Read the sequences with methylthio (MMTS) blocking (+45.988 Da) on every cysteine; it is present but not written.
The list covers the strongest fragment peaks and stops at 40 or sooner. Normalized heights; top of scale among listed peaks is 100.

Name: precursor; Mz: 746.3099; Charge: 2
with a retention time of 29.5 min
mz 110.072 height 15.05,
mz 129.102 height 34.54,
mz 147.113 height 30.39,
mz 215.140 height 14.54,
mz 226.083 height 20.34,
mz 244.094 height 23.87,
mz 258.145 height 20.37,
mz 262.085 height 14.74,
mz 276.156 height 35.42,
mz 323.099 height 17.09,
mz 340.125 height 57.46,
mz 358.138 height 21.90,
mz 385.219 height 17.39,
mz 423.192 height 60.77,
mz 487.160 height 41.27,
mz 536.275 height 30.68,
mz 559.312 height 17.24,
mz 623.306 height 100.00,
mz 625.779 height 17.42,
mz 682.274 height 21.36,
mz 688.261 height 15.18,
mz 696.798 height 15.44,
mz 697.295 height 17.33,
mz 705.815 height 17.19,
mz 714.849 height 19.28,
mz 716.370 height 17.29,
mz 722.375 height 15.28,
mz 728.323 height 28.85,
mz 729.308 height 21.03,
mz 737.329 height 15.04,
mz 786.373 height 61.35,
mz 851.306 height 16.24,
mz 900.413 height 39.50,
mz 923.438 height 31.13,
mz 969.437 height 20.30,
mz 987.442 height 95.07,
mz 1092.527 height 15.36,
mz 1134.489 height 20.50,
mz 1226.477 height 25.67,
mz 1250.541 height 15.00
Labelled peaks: 147.113 y1 +K; 276.156 y2 +E; 423.192 y3 +M[Oxidation]; 536.275 y4 +L; 623.306 y5 +S; 786.373 y6 +Y; 900.413 y7 +N; 987.442 y8 +S; 1134.489 y9 +M[Oxidation]; 244.094 b2 +EN; 358.138 b3 +N; 129.102 y1-H2O; 258.145 y2-H2O; 559.312 y5-CH4SO; 722.375 y6-CH4SO; 969.437 y8-H2O; 226.083 b2-H2O; 340.125 b3-H2O; 487.160 b4-H2O; 851.306 b7-H2O; 262.085 internal NM[Oxidation]
Possible identities:
- ENNM[Oxidation]SNYSLM[Oxidation]EK 99%
PTMs: oxidation on M4 and oxidation on M10
Elemental formula: C59H94N16O25S2
Calculated mass: 1490.6017 Da
Error: +2.3 ppm
Bond coverage: 10 of 11
Protein's organism: Rattus norvegicus
Residues whose order the peaks leave open: E1-N2

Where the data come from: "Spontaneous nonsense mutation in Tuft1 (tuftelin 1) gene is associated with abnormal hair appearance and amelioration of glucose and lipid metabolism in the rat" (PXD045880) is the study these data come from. The sample under study is from Rattus norvegicus. Sample conditions: strain: BXH6 recombinant inbred; material: liver; genotype: Tuft1 nonsense mutant. Protease for the digest: trypsin. MS instrument: Orbitrap Exploris 480 | fragmentation: HCD.